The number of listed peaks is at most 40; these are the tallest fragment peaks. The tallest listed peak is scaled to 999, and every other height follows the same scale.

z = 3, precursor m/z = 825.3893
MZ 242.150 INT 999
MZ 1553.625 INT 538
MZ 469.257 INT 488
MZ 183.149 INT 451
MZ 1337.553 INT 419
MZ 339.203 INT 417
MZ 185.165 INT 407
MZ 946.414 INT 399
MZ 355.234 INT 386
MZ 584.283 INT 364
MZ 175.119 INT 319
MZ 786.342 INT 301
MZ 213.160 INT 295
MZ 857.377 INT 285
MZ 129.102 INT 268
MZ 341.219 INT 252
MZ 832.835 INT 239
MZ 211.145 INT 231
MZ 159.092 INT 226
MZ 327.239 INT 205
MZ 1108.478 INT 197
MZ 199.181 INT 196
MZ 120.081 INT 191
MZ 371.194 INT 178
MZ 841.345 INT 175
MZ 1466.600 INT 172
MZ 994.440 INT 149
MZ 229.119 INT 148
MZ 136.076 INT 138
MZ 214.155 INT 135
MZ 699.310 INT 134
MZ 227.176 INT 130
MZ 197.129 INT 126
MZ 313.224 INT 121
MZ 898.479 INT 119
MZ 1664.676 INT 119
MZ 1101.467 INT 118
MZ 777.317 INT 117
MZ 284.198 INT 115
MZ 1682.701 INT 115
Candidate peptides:
1. AGIIVEPIQSEGGDNHASDDFFR - 99%
PTMs: none
Molecular formula: C107H160N30O38
Theoretical neutral mass: 2473.1510 Da
Matched intensity: 83%
Organism: Homo sapiens
Precursor neutral mass: 2473.146 Da
Residues the ladder does not order: A1-I3, V5-E6, P7-I8, G12-D14
Explained peaks:
m/z 120.081: immonium F
m/z 175.119: y1
m/z 183.149: internal-PI-CO
m/z 185.165: internal-IV-CO
m/z 199.181: internal-II-CO
m/z 211.145: internal-PI
m/z 213.160: internal-IV
m/z 214.155: a3
m/z 227.176: internal-II
m/z 229.119: internal-VE
m/z 242.150: b3
m/z 284.198: internal-GII
m/z 327.239: a4
m/z 339.203: internal-PIQ
m/z 355.234: b4
m/z 469.257: y3
m/z 584.283: y4
m/z 699.310: y5
m/z 777.317: y14^2+
m/z 786.342: y6
m/z 832.835: y15-NH3^2+
m/z 841.345: y15^2+
m/z 857.377: y7
m/z 946.414: y17^2+
m/z 994.440: y8
m/z 1108.478: y9
m/z 1337.553: y12
m/z 1466.600: y13
m/z 1553.625: y14

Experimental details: The material is from Homo sapiens. Sample conditions: clinical group: histologically normal; time: fetal; material: liver; extract: basic reversed-phase peptide fractionation; method: basic reversed-phase fractionation, LTQ Orbitrap Elite; fraction: 02. Ions fragmented via HCD.